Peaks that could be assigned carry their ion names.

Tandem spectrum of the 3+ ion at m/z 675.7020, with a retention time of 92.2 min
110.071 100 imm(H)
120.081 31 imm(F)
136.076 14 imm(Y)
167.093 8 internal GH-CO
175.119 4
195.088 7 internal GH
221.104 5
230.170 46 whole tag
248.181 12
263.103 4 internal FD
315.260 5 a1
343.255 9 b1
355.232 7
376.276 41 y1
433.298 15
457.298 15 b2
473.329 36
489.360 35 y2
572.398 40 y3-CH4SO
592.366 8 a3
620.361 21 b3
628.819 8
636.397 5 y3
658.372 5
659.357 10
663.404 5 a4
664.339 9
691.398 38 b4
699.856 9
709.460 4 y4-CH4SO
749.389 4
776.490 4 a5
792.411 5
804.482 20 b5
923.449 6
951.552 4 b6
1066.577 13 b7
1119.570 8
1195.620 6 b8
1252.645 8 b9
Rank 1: [TMT6plex]-LNYAIFDEGHM[Oxidation]LK[TMT6plex] (confidence 99%)
Calculated monoisotopic mass: 2024.0807 Da | Mass error: +1.7 ppm | Intensity explained: 78% | Source protein: SWI/SNF-related matrix-associated actin-dependent regulator of chromatin subfamily A containing DEAD/H box 1 (SMARCAD1, Q9H4L7) | Location: 622-634 | Observed mass: 2024.084 Da | Order not shown by the fragments: none

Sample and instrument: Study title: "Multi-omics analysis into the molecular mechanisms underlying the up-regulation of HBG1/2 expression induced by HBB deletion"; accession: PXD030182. Taxon: Homo sapiens. Recorded for this sample: strain: HUDEP2; material: cells; mixed conditions: wild type and HBB knockout. The proteins underwent trypsin digestion. The measurements used LTQ Orbitrap as the mass spectrometer and HCD for fragmentation.